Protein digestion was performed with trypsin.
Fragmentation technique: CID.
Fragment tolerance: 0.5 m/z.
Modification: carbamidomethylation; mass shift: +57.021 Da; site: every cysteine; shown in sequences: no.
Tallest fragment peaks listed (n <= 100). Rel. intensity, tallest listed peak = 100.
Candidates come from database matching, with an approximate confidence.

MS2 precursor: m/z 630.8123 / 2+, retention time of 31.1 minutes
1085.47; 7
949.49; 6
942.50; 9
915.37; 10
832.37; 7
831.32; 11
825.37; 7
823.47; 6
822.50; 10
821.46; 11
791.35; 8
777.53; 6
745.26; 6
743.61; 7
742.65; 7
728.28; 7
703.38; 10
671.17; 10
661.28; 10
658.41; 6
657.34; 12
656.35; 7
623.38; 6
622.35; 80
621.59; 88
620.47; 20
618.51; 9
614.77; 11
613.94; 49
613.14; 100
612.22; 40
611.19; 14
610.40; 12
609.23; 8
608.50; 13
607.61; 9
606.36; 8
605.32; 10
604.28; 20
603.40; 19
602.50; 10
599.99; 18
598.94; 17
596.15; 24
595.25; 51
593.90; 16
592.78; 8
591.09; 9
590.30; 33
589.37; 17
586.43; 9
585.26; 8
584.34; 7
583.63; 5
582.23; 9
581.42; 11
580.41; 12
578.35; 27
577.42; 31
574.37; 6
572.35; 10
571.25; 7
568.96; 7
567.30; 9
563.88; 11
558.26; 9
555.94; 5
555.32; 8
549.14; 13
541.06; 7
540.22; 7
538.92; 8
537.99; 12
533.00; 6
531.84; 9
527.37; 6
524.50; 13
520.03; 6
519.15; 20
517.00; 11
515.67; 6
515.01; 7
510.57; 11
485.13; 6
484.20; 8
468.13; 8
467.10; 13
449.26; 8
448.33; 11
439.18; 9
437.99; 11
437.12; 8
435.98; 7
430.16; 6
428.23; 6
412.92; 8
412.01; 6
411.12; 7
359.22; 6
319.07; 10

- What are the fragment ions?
  621.59 -> prec-H2O++ | 590.30 -> y6+ | 519.15 -> y5+ | 537.99 -> y10++ | 831.32 -> y8+ | 448.33 -> y4+ | 703.38 -> y7+ | 319.07 -> y3+ | 671.17 -> b6+ | 942.50 -> b9+ | 558.26 -> b5+ | 540.22 -> b5-H2O+ | 832.37 -> y8+ 13C | 520.03 -> y5+ 13C

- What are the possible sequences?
  SVENQLAAEGSR
Confidence: 0.99

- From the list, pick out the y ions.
  y3, y4, y5, y6, y7, y8 and y10.

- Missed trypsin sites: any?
  None present.

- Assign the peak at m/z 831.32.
  m/z 831.32, ion y8+, the last 8 residues (QLAAEGSR), charge 1+.

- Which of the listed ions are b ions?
  b5, b6 and b9.